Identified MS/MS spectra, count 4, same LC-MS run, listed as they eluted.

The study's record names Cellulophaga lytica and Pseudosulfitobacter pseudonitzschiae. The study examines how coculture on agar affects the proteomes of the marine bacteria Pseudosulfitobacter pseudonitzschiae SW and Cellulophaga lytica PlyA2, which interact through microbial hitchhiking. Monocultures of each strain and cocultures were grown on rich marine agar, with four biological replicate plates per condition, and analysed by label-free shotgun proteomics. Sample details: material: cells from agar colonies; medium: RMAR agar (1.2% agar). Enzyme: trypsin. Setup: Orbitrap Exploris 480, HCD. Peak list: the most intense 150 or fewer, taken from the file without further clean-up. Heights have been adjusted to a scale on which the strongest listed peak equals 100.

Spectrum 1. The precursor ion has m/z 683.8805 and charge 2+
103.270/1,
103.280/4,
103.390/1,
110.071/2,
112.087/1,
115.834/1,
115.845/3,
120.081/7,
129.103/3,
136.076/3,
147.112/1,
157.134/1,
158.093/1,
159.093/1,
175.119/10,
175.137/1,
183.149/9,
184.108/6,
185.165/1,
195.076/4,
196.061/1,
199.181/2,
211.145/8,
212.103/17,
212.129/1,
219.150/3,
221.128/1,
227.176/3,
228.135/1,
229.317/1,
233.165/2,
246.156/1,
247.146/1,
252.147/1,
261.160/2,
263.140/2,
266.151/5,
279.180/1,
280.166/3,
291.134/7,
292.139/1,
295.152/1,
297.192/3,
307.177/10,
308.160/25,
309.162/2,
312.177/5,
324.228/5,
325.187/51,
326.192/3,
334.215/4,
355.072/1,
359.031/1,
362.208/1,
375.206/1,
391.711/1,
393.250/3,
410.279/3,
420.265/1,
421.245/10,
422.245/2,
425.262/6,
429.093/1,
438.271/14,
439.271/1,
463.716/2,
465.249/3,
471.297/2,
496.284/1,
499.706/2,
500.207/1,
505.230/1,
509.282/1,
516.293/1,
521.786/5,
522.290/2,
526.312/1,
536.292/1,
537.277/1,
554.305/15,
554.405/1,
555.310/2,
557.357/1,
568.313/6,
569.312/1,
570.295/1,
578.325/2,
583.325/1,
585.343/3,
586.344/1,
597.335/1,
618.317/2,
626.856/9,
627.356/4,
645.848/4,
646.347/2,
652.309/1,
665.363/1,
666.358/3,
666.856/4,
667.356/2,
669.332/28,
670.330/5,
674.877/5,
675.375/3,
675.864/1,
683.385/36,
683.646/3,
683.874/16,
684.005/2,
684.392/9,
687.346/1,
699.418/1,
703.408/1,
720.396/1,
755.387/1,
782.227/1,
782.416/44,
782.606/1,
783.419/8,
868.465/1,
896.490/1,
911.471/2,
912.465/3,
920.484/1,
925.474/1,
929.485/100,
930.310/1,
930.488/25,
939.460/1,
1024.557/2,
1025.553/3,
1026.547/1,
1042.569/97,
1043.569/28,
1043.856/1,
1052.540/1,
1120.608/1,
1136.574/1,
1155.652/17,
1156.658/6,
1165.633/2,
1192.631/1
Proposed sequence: NPILFIDEIHR - 99%
Modified residues: none; Mass error: +4.4 ppm; Backbone bonds with an ion: 10 of 10; Source protein: Replication-associated recombination protein A (Celly_2132, F0REX8); Location: 98-108
Explained peaks: 929.485 (y7), 1042.569 (y8), 325.187 (b3), 782.416 (y6), 1043.569 (y8 13C), 669.332 (y5), 308.160 (b3-NH3), 930.488 (y7 13C), 212.103 (b2), 1155.652 (y9), 683.874 (precursor²⁺), 554.305 (y4), 438.271 (b4), 175.119 (y1), 307.177 (b3-H2O), 421.245 (b4-NH3), 626.856 (y10²⁺), 183.149 (internal-PI-CO), 783.419 (y6 13C), 211.145 (internal-PI), 120.081 (F immonium), 1156.658 (y9 13C), 568.313 (b5-NH3), 425.262 (y3), 184.108 (a2), 521.786 (y8²⁺), 324.228 (internal-PIL), 312.177 (y2), 674.877 (precursor-H2O²⁺), 670.330 (y5 13C), 195.076 (b2-NH3), 627.356 (y10²⁺ 13C), 465.249 (y7²⁺), 585.343 (b5), 912.465 (y7-NH3), 675.375 (precursor-H2O²⁺ 13C), 297.192 (a3), 326.192 (b3 13C), 227.176 (internal-IL), 410.279 (a4), 199.181 (internal-IL-CO), 261.160 (internal-LF), 1024.557 (y8-H2O), 911.471 (y7-H2O), 471.297 (internal-PILF), 578.325 (y9²⁺), 309.162 (b3-NH3 13C), 233.165 (internal-LF-CO), 555.310 (y4 13C), 522.290 (y8²⁺ 13C), 422.245 (b4-NH3 13C), 110.071 (H immonium), 652.309 (y5-NH3), 420.265 (b4-H2O), 536.292 (y4-H2O), 439.271 (b4 13C), 295.152 (y2-NH3), 537.277 (y4-NH3), 391.711 (y6²⁺), 505.230 (internal-FIDE), 586.344 (b5 13C), 569.312 (b5-NH3 13C), 112.087 (R-NH3 immonium), 158.093 (y1-NH3), 925.474 (b8-NH3), 1192.631 (b10)

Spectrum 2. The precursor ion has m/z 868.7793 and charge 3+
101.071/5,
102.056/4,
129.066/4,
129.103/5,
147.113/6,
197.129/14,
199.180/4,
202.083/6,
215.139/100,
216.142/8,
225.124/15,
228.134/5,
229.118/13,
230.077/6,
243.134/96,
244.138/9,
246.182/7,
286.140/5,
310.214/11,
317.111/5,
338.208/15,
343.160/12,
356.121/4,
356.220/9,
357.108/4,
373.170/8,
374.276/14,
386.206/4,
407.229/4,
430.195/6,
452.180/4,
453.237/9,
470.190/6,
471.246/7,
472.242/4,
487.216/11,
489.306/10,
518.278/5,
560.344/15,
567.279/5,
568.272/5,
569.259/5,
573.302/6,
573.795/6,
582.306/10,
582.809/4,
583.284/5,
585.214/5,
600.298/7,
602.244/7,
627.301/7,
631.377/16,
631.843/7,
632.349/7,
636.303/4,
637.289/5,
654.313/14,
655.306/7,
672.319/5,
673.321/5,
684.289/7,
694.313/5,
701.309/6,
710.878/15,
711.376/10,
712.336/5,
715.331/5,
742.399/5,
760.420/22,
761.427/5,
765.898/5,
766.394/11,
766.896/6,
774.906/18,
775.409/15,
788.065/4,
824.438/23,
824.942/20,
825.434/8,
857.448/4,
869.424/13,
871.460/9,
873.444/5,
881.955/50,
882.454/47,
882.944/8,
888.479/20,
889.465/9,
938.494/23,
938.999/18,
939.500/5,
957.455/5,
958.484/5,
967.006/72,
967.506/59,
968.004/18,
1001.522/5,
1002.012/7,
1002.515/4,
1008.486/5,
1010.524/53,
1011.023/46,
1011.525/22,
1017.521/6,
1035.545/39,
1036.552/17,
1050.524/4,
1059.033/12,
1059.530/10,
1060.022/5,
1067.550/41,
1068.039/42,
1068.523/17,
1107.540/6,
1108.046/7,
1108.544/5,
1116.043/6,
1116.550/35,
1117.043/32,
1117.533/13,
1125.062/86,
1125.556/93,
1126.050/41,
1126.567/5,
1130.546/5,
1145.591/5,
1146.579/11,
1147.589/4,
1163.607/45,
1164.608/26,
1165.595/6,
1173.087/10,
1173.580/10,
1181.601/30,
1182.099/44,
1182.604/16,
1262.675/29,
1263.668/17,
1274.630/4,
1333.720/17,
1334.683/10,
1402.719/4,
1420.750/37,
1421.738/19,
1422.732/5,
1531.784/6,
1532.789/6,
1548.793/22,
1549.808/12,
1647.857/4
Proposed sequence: ELIDNSGLDVQSAVQFQEAADKVK - 99%
Modified residues: none; Mass error: +3.1 ppm; Backbone bonds with an ion: 22 of 23; Source protein: Succinate--CoA ligase [ADP-forming] subunit beta (sucC, F0RFX9); Location: 369-392
Explained peaks: 215.139 (a2), 243.134 (b2), 1125.556 (y21²⁺ 13C), 1125.062 (y21²⁺), 967.006 (y18²⁺), 967.506 (y18²⁺ 13C), 1010.524 (y19²⁺), 881.955 (y16²⁺), 882.454 (y16²⁺ 13C), 1011.023 (y19²⁺ 13C), 1163.607 (y10), 1182.099 (y22²⁺ 13C), 1067.550 (y20²⁺), 1126.050 (y21²⁺ 13C2), 1035.545 (y9), 1420.750 (y13), 1116.550 (y21-NH3²⁺), 1117.043 (y21-NH3²⁺ 13C), 1181.601 (y22²⁺), 1262.675 (y11), 1164.608 (y10 13C), 824.438 (y15²⁺), 938.494 (y17²⁺), 1548.793 (y14), 1011.525 (y19²⁺ 13C2), 760.420 (y7), 824.942 (y15²⁺ 13C), 888.479 (y8), 968.004 (y18²⁺ 13C2), 774.906 (y14²⁺), 938.999 (y17²⁺ 13C), 1333.720 (y12), 1036.552 (y9 13C), 1263.668 (y11 13C), 631.377 (y6), 1182.604 (y22²⁺ 13C2), 338.208 (b3-H2O), 560.344 (y5), 225.124 (b2-H2O), 710.878 (y13²⁺), 775.409 (y14²⁺ 13C), 654.313 (b6-H2O), 374.276 (y3), 229.118 (internal-ID), 343.160 (internal-IDN), 1059.033 (y20-NH3²⁺), 1549.808 (y14 13C), 1146.579 (y10-NH3), 766.394 (y14-NH3²⁺), 1173.580 (y22-NH3²⁺ 13C), 1173.087 (y22-NH3²⁺), 1059.530 (y20-NH3²⁺ 13C), 582.306 (y10²⁺), 489.306 (y4), 711.376 (y13²⁺ 13C), 453.237 (b4-H2O), 356.220 (b3), 244.138 (b2 13C), 871.460 (y8-NH3), 373.170 (internal-SGLD), 216.142 (a2 13C), 632.349 (y11²⁺ 13C), 1002.012 (y19-NH3²⁺), 631.843 (y11²⁺), 471.246 (b4), 246.182 (y2), 573.302 (y10-H2O²⁺), 202.083 (internal-NS), 1116.043 (y21-H2O²⁺), 1532.789 (y14-NH3 13C), 1531.784 (y14-NH3), 766.896 (y14-NH3²⁺ 13C), 147.113 (y1), 430.195 (internal-IDNS), 230.077 (internal-DN), 573.795 (y10-NH3²⁺), 672.319 (b6), 518.278 (y9²⁺), 958.484 (y18-NH3²⁺), 101.071 (Q immonium), 939.500 (y17²⁺ 13C2), 317.111 (internal-DNS), 1001.522 (y19-H2O²⁺), 228.134 (internal-VQ), 129.103 (y1-H2O), 1060.022 (y20-NH3²⁺ 13C2), 765.898 (y14-H2O²⁺), 1145.591 (y10-H2O), 873.444 (y16-NH3²⁺), 286.140 (internal-GLD), 957.455 (b9), 567.279 (b5-H2O), 673.321 (b6 13C), 761.427 (y7 13C), 386.206 (internal-VQSA), 1647.857 (y15), 1147.589 (y10-NH3 13C), 582.809 (y10²⁺ 13C), 1002.515 (y19-NH3²⁺ 13C), 788.065 (y22³⁺), 1402.719 (y13-H2O), 102.056 (a1)

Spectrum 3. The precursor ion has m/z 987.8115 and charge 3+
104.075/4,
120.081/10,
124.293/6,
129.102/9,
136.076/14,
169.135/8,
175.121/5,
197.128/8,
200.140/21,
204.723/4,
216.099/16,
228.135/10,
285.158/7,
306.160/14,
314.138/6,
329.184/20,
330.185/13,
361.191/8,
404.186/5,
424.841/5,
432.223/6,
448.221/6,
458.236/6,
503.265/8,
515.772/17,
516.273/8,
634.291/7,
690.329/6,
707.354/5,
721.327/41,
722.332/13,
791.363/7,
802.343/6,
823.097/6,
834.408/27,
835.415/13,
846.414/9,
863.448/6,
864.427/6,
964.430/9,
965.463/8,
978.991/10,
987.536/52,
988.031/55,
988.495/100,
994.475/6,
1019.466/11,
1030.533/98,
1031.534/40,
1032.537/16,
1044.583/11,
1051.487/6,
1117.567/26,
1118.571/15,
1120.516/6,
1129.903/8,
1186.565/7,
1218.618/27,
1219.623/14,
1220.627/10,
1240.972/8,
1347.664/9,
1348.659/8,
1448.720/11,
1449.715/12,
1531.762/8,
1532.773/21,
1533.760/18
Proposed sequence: VFNAAGFGVMEGYGLTETSPVISVNDMR - 99%
Modified residues: none; Mass error: +2.6 ppm; Backbone bonds with an ion: 16 of 27; Source protein: Long-chain-fatty-acid--CoA ligase (Celly_2547, F0RIM0); Location: 352-379
Explained peaks: 1030.533 (y9), 721.327 (y6), 1031.534 (y9 13C), 1218.618 (y11), 834.408 (y7), 1117.567 (y10), 515.772 (y9²⁺), 1032.537 (y9 13C2), 1118.571 (y10 13C), 306.160 (y2), 1219.623 (y11 13C), 136.076 (Y immonium), 722.332 (y6 13C), 835.415 (y7 13C), 1449.715 (y13 13C), 1448.720 (y13), 1220.627 (y11 13C2), 120.081 (F immonium), 1347.664 (y12), 846.414 (b9-NH3), 1348.659 (y12 13C), 169.135 (internal-PV-CO), 516.273 (y9²⁺ 13C), 503.265 (b5), 361.191 (b3), 197.128 (internal-PV), 634.291 (y5), 690.329 (b7-NH3), 458.236 (y8-H2O²⁺), 432.223 (b4), 994.475 (b10), 863.448 (b9), 707.354 (b7), 175.121 (y1)

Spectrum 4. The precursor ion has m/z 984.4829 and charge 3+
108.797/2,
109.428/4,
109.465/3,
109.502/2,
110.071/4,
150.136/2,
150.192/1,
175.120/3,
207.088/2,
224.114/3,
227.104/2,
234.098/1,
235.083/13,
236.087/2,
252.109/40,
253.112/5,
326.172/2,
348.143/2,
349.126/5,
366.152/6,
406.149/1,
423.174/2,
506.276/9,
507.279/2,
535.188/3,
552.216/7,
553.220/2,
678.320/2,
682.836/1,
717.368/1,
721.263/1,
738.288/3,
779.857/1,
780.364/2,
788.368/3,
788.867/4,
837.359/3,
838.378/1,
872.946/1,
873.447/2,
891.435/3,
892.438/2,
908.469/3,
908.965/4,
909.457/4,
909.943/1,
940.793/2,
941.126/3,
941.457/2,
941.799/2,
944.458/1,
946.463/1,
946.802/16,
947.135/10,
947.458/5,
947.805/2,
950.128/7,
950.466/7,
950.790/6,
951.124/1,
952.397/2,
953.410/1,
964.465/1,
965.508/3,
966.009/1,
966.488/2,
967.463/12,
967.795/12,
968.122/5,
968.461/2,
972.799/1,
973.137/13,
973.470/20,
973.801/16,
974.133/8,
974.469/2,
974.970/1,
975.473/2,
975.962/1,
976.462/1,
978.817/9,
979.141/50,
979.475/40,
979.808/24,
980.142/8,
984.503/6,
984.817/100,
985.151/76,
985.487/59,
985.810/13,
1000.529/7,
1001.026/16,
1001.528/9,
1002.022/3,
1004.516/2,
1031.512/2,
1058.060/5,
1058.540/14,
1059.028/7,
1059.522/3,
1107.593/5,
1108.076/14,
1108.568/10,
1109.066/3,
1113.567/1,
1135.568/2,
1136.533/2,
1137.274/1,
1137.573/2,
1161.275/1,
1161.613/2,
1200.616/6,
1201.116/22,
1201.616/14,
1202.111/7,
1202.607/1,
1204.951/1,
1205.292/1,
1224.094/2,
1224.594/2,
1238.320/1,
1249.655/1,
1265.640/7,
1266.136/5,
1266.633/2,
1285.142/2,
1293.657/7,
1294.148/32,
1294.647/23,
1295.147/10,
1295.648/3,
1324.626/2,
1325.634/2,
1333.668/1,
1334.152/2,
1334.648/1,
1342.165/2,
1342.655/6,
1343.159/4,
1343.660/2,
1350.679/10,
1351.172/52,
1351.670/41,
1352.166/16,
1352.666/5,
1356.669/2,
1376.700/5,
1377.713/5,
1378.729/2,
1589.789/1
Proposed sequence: NHNGEWVDAIARPDQLMINVGDMLSR - 99%
Modified residues: none; Mass error: +3.1 ppm; Backbone bonds with an ion: 17 of 25; Source protein: 2OG-Fe(II) oxygenase (Celly_2923, F0RC76); Location: 215-240
Explained peaks: 252.109 (b2), 1001.026 (y18²⁺ 13C), 235.083 (b2-NH3), 1350.679 (y24²⁺), 506.276 (y4), 1001.528 (y18²⁺ 13C2), 978.817 (precursor-NH3³⁺), 1000.529 (y18²⁺), 552.216 (b5), 1293.657 (y23²⁺), 366.152 (b3), 1200.616 (y21²⁺), 1376.700 (y12), 1107.593 (y20²⁺), 1058.060 (y19²⁺), 1377.713 (y12 13C), 253.112 (b2 13C), 349.126 (b3-NH3), 908.965 (y16²⁺ 13C), 110.071 (H immonium), 788.867 (b14²⁺ 13C), 1002.022 (y18²⁺ 13C3), 535.188 (b5-NH3), 224.114 (a2), 788.368 (b14²⁺), 837.359 (b7), 175.120 (y1), 908.469 (y16²⁺), 738.288 (b6), 891.435 (y8), 678.320 (y6), 1137.573 (b20²⁺), 952.397 (b8), 507.279 (y4 13C), 892.438 (y8 13C), 1004.516 (y9), 780.364 (b14-NH3²⁺ 13C), 423.174 (b4), 348.143 (b3-H2O), 1136.533 (b10), 553.220 (b5 13C), 873.447 (y15²⁺ 13C), 236.087 (b2-NH3 13C), 1135.568 (y10), 1342.165 (y24-NH3²⁺), 1285.142 (y23-NH3²⁺), 779.857 (b14-NH3²⁺), 946.463 (y25³⁺), 406.149 (b4-NH3), 872.946 (y15²⁺), 721.263 (b6-NH3), 234.098 (b2-H2O)